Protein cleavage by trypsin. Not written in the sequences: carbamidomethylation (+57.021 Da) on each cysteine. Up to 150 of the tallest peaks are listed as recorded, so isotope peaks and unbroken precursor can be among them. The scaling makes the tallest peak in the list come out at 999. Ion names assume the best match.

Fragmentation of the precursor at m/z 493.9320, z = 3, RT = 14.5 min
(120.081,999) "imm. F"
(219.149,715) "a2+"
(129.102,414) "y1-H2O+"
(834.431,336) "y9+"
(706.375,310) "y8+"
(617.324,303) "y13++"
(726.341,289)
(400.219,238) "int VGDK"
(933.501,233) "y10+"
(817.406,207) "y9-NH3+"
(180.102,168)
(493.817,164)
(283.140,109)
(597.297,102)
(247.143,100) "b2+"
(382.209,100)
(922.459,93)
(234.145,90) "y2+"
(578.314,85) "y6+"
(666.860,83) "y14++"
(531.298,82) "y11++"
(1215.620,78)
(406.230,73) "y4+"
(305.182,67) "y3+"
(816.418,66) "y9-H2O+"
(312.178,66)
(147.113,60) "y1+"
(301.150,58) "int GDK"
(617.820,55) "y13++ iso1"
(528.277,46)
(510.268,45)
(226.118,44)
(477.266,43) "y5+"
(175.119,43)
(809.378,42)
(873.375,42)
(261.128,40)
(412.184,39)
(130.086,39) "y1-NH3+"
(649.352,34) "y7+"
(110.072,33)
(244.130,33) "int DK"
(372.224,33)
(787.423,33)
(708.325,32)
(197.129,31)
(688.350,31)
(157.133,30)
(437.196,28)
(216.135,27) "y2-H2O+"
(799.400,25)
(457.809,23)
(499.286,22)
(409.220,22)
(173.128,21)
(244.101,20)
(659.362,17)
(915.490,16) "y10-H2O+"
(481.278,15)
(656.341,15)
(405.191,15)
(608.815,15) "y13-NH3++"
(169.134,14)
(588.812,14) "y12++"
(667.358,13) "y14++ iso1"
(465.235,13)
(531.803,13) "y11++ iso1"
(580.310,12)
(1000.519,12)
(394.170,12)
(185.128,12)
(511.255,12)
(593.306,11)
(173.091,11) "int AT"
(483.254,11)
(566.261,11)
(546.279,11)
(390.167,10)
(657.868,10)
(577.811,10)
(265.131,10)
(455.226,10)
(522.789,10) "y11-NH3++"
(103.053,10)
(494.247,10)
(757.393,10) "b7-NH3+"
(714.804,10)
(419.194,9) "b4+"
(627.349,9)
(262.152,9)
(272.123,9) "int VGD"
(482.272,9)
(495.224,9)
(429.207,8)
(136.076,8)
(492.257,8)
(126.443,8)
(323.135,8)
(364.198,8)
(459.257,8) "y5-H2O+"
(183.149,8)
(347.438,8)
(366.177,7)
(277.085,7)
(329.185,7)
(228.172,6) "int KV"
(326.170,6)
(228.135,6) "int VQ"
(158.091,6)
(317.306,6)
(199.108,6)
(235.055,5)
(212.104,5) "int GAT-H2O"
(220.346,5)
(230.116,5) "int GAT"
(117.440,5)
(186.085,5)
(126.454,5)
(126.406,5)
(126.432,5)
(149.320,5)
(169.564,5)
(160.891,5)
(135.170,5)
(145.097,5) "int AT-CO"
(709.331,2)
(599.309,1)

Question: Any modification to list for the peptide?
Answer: No, there is none to report.

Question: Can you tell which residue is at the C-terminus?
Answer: That is lysine (K).

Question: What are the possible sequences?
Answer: FVGDKVQGATATASK
Match confidence: 0.99
Lower-ranked matches: nothing close

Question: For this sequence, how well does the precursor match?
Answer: That is an error of +0.9 ppm, since the calculated m/z is 493.9316.

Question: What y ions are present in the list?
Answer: y1, y2, y3, y4, y5, y6, y7, y8, y9, y10, y11, y12, y13 and y14.